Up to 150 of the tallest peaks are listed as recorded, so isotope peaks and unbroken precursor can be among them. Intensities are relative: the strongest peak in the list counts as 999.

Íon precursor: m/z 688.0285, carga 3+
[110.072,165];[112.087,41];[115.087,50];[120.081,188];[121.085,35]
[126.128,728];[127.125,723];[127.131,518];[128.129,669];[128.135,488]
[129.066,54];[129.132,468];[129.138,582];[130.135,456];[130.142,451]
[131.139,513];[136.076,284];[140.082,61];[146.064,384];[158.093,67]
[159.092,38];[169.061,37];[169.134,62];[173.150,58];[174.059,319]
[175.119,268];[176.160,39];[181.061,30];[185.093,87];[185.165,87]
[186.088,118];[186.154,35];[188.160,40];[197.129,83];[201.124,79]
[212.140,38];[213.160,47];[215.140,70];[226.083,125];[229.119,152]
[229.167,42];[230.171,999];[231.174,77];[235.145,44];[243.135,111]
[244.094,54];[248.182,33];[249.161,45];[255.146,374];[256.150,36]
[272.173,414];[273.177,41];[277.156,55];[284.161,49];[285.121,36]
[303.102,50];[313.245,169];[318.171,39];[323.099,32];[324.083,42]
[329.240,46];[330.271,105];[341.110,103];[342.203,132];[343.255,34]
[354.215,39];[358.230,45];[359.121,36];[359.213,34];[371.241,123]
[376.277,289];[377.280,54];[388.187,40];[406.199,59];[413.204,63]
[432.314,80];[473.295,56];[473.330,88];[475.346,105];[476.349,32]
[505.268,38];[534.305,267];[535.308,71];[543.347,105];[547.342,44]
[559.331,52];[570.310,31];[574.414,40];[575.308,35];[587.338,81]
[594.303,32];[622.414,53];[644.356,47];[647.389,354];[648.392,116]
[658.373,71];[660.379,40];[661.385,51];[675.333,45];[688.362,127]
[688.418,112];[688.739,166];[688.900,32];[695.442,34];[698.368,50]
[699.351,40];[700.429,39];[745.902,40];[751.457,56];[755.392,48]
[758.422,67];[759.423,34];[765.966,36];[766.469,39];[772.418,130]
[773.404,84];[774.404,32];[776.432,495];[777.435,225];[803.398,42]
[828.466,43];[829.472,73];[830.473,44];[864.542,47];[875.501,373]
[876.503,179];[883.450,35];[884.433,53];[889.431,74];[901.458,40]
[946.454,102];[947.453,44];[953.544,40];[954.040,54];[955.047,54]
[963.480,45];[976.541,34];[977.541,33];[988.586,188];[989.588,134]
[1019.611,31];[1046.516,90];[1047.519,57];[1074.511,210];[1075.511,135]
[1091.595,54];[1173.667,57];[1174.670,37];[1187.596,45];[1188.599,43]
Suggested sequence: [Acetyl]-MENDK[TMT6plex]GQLVELYVPR
Conf.: 0.99
Chemical formula: C88[13C]4H149N22[15N]O28S
Calculated mass: 2061.0768 Da
Error: -6.3 ppm
Residues whose order the peaks leave open: N3-D4
What each peak is:
* 175.119 = y1
* 272.173 = y2
* 371.241 = y3
* 534.305 = y4
* 647.389 = y5
* 776.432 = y6
* 875.501 = y7
* 988.586 = y8
* 1173.667 = y10
* 587.338 = y10^2
* 765.966 = y11^2
* 174.059 = b1
* 303.102 = b2
* 889.431 = b5
* 946.454 = b6
* 1074.511 = b7
* 1187.596 = b8
* 594.303 = b8^2
* 158.093 = y1-NH3
* 255.146 = y2-NH3
* 354.215 = y3-NH3
* 758.422 = y6-H2O
* 699.351 = b10-H2O^2
* 146.064 = a1
* 1046.516 = a7
* 169.134 = VP-CO internal
* 185.165 = LV-CO internal
* 186.088 = GQ internal
* 197.129 = VP internal
* 201.124 = VE-CO internal
* 213.160 = LV internal
* 215.140 = EL-CO internal
* 226.083 = EN-H2O internal
* 229.119 = VE internal
* 243.135 = EL internal
* 244.094 = EN internal
* 249.161 = LY-CO internal
* 277.156 = LY internal
* 341.110 = END-H2O internal
* 342.203 = LVE internal
* 359.121 = END internal
* 388.187 = ELY-H2O internal
* 406.199 = ELY internal
* 473.295 = DK[TMT6plex] internal
* 505.268 = VELY internal
* 543.347 = K[TMT6plex]GQ internal
* 644.356 = NDK[TMT6plex]G internal
* 658.373 = DK[TMT6plex]GQ internal
* 112.087 = immonium R-NH3
* 136.076 = immonium Y
* 230.171 = tag ion
* 126.128 = reporter ion
* 127.125 = reporter ion
* 127.131 = reporter ion
* 128.129 = reporter ion
* 128.135 = reporter ion
* 129.132 = reporter ion
* 129.138 = reporter ion
* 130.135 = reporter ion
* 130.142 = reporter ion
* 131.139 = reporter ion
* 231.174 = tag ion M+1
* 256.150 = y2-NH3 M+1
* 273.177 = y2 M+1
* 535.308 = y4 M+1
* 648.392 = y5 M+1
* 759.423 = y6-H2O M+1
* 766.469 = y11^2 M+1
* 777.435 = y6 M+1
* 876.503 = y7 M+1
* 947.453 = b6 M+1
* 989.588 = y8 M+1
* 1047.519 = a7 M+1
* 1075.511 = b7 M+1
* 1174.670 = y10 M+1
* 1188.599 = b8 M+1

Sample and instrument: Sample source (organism): Saccharomyces cerevisiae. Protein cleavage by trypsin. MS instrument: Q Exactive.